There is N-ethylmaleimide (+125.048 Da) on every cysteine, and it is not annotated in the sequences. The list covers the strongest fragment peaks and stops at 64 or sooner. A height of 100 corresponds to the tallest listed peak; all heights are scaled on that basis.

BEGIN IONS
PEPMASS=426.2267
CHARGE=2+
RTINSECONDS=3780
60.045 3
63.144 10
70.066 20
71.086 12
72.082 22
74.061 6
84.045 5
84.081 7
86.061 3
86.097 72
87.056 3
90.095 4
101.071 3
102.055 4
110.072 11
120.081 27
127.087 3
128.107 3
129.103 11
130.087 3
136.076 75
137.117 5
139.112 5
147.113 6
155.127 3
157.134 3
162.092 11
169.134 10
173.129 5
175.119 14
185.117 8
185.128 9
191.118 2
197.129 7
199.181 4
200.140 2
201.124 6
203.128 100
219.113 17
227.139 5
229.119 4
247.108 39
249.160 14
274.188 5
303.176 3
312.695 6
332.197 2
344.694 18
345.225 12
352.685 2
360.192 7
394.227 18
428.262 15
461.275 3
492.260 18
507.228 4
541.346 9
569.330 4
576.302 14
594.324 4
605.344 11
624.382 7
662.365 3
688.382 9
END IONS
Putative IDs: {"[Delta:H(2)C(2)]-YGLM[Oxidation]AVR": "85%"}
Calculated mass: 850.4371 Da | Precursor mass error: +2.0 ppm | Bond coverage: 6 of 6 | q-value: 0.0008 | Organism: Drosophila melanogaster
Peak annotations: imm V at 72.082, imm L/I at 86.097, imm Y at 136.076, a1+ at 162.092, y1+ at 175.119, a2+ at 219.113, b2+ at 247.108, y2+ at 274.188, y5++ at 303.176, a3+ at 332.197, y3+ at 345.225, b3+ at 360.192, precursor-CH4SO++ at 394.227, y4-CH4SO+ at 428.262, y4+ at 492.260, b4+ at 507.228, y5-CH4SO+ at 541.346, y5+ at 605.344, y6+ at 662.365

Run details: Material from Drosophila melanogaster was analysed. Experimental condition: strain: S2R+; material: cells; silac mix: Hakai knockdown (heavy) vs lacZ control knockdown (light), forward. Protease used: trypsin. The spectra come from Q Exactive Plus, and fragmentation was by HCD.